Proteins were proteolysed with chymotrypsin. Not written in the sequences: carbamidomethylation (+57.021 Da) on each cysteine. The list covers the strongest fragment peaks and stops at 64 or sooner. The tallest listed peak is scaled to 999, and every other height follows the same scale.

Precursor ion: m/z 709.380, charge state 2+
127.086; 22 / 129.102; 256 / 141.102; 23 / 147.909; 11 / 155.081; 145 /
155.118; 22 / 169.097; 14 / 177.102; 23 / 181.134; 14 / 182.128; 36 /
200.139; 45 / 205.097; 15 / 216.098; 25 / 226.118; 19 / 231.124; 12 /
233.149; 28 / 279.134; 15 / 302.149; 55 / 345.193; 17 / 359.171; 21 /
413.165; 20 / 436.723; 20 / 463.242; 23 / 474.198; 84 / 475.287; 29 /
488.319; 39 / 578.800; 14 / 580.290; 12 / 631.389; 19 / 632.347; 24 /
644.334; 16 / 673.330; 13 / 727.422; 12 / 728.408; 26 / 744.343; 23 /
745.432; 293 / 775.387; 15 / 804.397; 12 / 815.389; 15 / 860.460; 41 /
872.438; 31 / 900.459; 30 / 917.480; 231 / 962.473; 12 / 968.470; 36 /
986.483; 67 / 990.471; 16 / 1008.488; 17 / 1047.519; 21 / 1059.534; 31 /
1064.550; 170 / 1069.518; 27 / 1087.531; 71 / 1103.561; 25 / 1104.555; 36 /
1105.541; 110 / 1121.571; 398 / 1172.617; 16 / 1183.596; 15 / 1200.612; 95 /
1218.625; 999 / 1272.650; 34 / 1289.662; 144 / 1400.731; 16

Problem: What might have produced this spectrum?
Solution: KAPGFGDNRKNTL - 0.99

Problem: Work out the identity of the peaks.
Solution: y(2) +TL at 233.149 | y(4) +KN at 475.287 | y(5) +R at 631.389 | y(6) +N at 745.432 | y(7) +D at 860.460 | y(8) +G at 917.480 | y(9) +F at 1064.550 | y(10) +G at 1121.571 | y(11) +P at 1218.625 | y(12) +A at 1289.662 | b(2) +KA at 200.139 | b(7) at 673.330 | y(6)-H2O at 727.422 | y(6)-NH3 at 728.408 | y(8)-NH3 at 900.459 | y(9)-NH3 at 1047.519 | y(10)-H2O at 1103.561 | y(11)-H2O at 1200.612 | b(2)-H2O at 182.128 | int. PG-CO at 127.086 | int. AP-CO at 141.102 | int. PG at 155.081 | int. AP at 169.097 | int. GF-CO at 177.102 | int. GF at 205.097 | int. NT at 216.098 | int. APG at 226.118 | int. PGF at 302.149 | int. PGFG at 359.171 | int. PGFGD at 474.198

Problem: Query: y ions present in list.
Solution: y2, y4, y5, y6, y7, y8, y9, y10, y11 and y12.

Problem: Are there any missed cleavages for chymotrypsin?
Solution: Missed cleavage count: 1; located after F5.

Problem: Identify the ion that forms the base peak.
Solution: m/z: 1218.625 | Ion: y(11) | Description: the last 11 residues (PGFGDNRKNTL), charge 1+